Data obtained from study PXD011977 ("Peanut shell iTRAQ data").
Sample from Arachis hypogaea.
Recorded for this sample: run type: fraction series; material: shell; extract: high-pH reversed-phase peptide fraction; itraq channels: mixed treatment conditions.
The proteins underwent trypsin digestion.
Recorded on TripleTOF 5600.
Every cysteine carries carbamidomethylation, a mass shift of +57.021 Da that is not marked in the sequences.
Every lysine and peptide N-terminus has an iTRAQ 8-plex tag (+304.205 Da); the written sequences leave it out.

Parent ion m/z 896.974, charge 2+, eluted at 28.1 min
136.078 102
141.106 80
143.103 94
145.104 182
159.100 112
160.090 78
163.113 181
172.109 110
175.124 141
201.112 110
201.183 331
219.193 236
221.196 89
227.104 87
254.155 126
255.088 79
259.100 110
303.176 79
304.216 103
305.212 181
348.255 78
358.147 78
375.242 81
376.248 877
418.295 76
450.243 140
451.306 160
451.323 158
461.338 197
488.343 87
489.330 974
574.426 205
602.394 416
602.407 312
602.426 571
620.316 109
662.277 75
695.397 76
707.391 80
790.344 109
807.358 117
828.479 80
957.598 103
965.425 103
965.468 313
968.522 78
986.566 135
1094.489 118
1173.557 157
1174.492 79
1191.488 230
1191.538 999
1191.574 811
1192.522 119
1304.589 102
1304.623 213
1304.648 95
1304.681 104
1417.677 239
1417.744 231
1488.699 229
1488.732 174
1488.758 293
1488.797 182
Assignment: ALLPEGTPMEFQR - 0.99
Mods: only the fixed ones
Molecular formula: C73[13C]7H129N20[15N]O23S
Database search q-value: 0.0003
Fragment ions: 303.176 y2, 305.212 intact tag, 348.255 a1, 376.248 b1, 450.243 y3, 461.338 a2, 489.330 b2, 574.426 a3, 790.344 y6-NH3, 1094.489 y9, 1191.538 y10, 1304.623 y11